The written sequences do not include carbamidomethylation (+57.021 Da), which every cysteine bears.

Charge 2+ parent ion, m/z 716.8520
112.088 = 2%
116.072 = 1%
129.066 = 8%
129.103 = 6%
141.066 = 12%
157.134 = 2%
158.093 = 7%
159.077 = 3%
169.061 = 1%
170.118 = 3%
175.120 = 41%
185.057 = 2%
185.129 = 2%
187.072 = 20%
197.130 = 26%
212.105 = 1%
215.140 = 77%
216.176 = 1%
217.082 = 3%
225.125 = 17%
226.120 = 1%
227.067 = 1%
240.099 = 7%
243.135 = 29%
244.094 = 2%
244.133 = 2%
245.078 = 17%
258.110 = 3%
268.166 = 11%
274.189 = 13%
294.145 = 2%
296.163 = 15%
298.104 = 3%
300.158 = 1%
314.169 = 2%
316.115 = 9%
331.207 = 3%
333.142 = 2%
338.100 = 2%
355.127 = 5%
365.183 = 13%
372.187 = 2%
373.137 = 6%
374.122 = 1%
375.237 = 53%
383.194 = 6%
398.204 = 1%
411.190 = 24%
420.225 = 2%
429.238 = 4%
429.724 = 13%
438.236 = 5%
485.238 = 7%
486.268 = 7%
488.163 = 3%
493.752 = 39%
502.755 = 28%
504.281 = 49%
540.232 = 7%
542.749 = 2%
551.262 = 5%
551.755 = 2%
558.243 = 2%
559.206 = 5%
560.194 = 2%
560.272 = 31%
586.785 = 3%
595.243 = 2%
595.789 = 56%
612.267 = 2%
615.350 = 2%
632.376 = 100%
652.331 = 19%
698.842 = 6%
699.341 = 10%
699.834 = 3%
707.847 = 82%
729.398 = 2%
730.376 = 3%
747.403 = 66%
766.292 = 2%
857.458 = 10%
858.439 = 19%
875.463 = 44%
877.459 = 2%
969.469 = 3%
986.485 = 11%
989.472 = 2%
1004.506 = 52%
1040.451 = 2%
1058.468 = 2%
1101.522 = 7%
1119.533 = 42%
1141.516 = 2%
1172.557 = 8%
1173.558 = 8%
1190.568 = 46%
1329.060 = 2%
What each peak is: 175.120 (y1 +R), 274.189 (y2 +V), 375.237 (y3 +T), 504.281 (y4 +E), 632.376 (y5 +K), 747.403 (y6 +D), 875.463 (y7 +Q), 438.236 (y7 2+), 1004.506 (y8 +E), 502.755 (y8 2+), 1119.533 (y9 +D), 560.272 (y9 2+), 1190.568 (y10 +A), 595.789 (y10 2+), 652.331 (y11 2+ +L), 243.135 (b2 +EL), 314.169 (b3 +A), 558.243 (b5 +DE), 1058.468 (b9), 158.093 (y1-NH3), 486.268 (y4-H2O), 615.350 (y5-NH3), 729.398 (y6-H2O), 730.376 (y6-NH3), 857.458 (y7-H2O), 858.439 (y7-NH3), 429.724 (y7-NH3 2+), 493.752 (y8-H2O 2+), 1101.522 (y9-H2O), 551.262 (y9-H2O 2+), 551.755 (y9-NH3 2+), 1172.557 (y10-H2O), 586.785 (y10-H2O 2+), 225.125 (b2-H2O), 296.163 (b3-H2O), 411.190 (b4-H2O), 540.232 (b5-H2O), 1040.451 (b9-H2O), 1141.516 (b10-H2O), 215.140 (a2), 707.847 (precursor-H2O 2+), 157.134 (internal LA-CO), 159.077 (internal AD-CO), 185.129 (internal LA), 187.072 (internal AD), 217.082 (internal DE-CO), 227.067 (internal DE-H2O), 240.099 (internal EQ-H2O), 244.094 (internal QD), 245.078 (internal DE), 258.110 (internal EQ), 298.104 (internal ADE-H2O), 300.158 (internal LAD), 316.115 (internal ADE), 355.127 (internal DEQ-H2O), 372.187 (internal QDK), 373.137 (internal DEQ), 488.163 (internal DEQD), 112.088 (imm R-NH3), 1173.558 (y10-H2O M+1)
Peptide matches: {"ELADEQDKETVR": 0.99}
Modified residues: none | Elemental formula: C58H97N17O25 | Theoretical neutral mass: 1431.6842 Da | Precursor mass error: +3.7 ppm | Protein: Proton-activated chloride channel (PACC1, Q9H813) | Residues: 25-36 | Protein's organism: Homo sapiens | Measured neutral mass: 1431.689 Da

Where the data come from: The sample analysed here came from Homo sapiens. Fragmentation method: HCD.